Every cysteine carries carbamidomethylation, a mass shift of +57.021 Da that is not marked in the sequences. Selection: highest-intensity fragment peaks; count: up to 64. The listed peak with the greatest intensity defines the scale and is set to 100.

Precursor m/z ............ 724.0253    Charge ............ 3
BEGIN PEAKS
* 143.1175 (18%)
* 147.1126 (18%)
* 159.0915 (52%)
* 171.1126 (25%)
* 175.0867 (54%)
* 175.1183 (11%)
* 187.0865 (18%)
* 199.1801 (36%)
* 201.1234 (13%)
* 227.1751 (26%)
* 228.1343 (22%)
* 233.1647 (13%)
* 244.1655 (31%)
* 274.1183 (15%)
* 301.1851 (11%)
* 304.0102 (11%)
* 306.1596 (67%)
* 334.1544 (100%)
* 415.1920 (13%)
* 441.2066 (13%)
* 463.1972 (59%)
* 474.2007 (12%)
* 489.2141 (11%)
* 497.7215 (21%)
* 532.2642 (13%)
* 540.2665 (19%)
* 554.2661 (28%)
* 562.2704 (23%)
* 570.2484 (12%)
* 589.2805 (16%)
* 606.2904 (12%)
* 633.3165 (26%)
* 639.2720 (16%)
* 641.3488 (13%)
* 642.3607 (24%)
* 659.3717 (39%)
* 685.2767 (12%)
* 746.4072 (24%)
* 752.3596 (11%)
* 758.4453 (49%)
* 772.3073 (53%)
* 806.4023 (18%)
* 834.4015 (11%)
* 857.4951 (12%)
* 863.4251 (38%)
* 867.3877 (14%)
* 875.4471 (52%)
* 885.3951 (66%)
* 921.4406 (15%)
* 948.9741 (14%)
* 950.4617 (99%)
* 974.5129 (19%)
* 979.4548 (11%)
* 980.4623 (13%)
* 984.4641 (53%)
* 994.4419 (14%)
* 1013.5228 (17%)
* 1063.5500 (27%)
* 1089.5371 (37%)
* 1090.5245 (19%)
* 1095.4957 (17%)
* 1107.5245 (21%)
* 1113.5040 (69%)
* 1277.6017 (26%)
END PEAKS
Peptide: WSPTHEQQLISGSLDNMVK, high, 90%
Chemical formula: C94H148N26O31S | Calculated monoisotopic mass: 2169.0525 Da | Precursor mass error: +0.7 ppm | Explained intensity: 22% | Bond coverage: 8 of 18 | Measured neutral mass: 2169.054 Da
Peaks accounted for:
y1: 147.1126
y5: 606.2904
y7: 806.4023
y8: 863.4251
y9: 950.4617
y10: 1063.5500
y17^2: 948.9741
b2: 274.1183
b8: 994.4419
b8^2: 497.7215
b9: 1107.5245
b9^2: 554.2661
b8-17^2: 489.2141
imm(W): 159.0915
Apparently also in the isolation window: VAGMDVELTVEER [z=2] - b2 171.1126, y1 175.1183, b3 228.1343, b5 474.2007, y5 633.3165, y6 746.4072, y7 875.4471, y8 974.5129, y9 1089.5371, y11 1277.6017

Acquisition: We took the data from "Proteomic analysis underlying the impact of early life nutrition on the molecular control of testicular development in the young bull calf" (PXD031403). Sample: Bos taurus. Digestion: trypsin. Instrument: Q Exactive (fragmentation by HCD).